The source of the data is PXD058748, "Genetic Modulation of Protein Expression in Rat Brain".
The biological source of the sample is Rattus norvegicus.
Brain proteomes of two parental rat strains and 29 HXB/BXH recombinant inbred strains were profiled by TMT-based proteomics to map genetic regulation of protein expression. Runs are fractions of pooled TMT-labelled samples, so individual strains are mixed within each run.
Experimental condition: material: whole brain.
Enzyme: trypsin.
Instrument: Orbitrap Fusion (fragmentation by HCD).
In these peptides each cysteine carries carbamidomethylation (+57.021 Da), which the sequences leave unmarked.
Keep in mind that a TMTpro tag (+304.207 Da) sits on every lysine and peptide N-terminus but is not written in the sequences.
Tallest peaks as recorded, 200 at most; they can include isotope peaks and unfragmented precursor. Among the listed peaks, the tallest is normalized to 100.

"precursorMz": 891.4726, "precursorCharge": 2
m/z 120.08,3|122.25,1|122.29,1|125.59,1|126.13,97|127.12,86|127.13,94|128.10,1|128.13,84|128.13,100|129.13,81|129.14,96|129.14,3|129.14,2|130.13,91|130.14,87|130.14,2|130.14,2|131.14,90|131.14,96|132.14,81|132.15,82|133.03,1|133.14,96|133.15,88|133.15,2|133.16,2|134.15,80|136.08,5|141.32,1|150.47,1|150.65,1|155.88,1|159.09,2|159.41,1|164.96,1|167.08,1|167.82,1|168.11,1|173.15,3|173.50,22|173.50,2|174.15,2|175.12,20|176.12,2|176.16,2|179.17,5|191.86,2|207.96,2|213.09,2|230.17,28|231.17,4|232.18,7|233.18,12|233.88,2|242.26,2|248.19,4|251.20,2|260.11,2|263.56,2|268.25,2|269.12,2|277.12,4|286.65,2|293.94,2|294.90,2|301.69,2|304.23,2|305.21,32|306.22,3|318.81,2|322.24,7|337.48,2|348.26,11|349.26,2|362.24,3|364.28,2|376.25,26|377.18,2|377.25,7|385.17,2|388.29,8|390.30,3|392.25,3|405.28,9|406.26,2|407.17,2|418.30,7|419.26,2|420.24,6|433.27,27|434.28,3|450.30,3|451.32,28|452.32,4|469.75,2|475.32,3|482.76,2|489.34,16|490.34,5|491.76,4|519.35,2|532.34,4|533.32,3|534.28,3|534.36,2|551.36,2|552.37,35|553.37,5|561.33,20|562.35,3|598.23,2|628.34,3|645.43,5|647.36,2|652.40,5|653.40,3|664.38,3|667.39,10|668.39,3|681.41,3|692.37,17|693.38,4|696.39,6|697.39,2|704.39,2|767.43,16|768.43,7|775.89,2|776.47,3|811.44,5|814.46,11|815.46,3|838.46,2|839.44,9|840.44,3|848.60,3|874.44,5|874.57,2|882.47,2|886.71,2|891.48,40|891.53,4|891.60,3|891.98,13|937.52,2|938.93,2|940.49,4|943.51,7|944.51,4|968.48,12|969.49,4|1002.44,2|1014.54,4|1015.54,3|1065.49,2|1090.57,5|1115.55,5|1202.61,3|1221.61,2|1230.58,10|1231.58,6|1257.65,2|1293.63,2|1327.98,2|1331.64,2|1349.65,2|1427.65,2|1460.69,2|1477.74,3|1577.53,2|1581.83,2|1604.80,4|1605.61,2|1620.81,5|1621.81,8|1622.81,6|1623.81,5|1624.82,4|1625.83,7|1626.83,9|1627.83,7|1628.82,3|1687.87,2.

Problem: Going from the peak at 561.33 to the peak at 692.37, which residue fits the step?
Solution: That is a gap of 131.04, so it matches methionine (M) (residue mass 131.04).

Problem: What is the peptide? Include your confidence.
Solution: QQMFEFDTK
Estimated confidence: 0.99

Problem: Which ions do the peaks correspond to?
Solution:
128.13 → reporter ion
126.13 → reporter ion
133.14 → reporter ion
129.14 → reporter ion
131.14 → reporter ion
127.13 → reporter ion
130.13 → reporter ion
131.14 → reporter ion
133.15 → reporter ion
130.14 → reporter ion
127.12 → reporter ion
128.13 → reporter ion
132.15 → reporter ion
129.13 → reporter ion
132.14 → reporter ion
134.15 → reporter ion
891.48 → parent 2+
552.37 → y2
305.21 → cleaved tag
451.32 → y1
433.27 → b1
561.33 → b2
692.37 → b3
891.98 → parent 2+ isotope
968.48 → b5
814.46 → y4
667.39 → y3
1230.58 → b7
405.28 → a1
839.44 → b4
943.51 → y5
1231.58 → b7 isotope
1090.57 → y6
553.37 → y2 isotope
1115.55 → b6
811.44 → a4
944.51 → y5 isotope
452.32 → y1 isotope
969.49 → b5 isotope
940.49 → a5
693.38 → b3 isotope
120.08 → imm F
664.38 → a3
668.39 → y3 isotope
840.44 → b4 isotope
306.22 → cleaved tag isotope
129.14 → reporter ion
815.46 → y4 isotope
434.28 → b1 isotope
130.14 → reporter ion
882.47 → parent-H2O 2+
133.15 → reporter ion
1221.61 → y7
407.17 → int. QMF
534.36 → y2-H2O
129.14 → reporter ion
130.14 → reporter ion
133.16 → reporter ion

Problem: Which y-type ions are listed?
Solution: y1, y2, y3, y4, y5, y6 and y7.

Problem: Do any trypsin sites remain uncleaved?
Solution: Count: 0.